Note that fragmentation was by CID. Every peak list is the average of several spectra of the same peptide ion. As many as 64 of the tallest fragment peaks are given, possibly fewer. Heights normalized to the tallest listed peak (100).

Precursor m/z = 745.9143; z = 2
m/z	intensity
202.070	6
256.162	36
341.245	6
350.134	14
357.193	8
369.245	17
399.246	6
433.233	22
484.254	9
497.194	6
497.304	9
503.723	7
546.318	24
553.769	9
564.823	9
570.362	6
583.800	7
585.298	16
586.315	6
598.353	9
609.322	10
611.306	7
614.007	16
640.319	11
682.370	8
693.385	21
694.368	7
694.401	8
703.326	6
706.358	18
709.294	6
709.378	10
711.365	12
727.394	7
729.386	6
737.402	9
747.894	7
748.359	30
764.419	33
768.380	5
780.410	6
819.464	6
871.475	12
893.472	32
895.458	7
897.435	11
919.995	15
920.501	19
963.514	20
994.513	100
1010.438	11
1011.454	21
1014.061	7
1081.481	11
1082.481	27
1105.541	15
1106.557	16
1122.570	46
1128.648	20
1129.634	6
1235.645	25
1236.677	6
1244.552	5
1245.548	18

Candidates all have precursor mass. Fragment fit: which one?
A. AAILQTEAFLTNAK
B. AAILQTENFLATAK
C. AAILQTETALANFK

Choose A, AAILQTEAFLTNAK.

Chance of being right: 0.99
Fragment annotation: 994.51 = y9; 1122.57 = y10; 256.16 = b3; 764.42 = y7; 893.47 = y8; 1235.65 = y11; 546.32 = y5; 433.23 = y4; 693.39 = y6; 369.25 = b4; 1106.56 = y10-NH3 iso1; 1105.54 = y10-NH3; 709.38 = b7-H2O; 609.32 = y11-H2O 2+; 497.30 = b5; 598.35 = b6; 737.40 = precursor-NH3 2+; 727.39 = b7; 341.25 = a4; 780.41 = b8-H2O; 570.36 = a6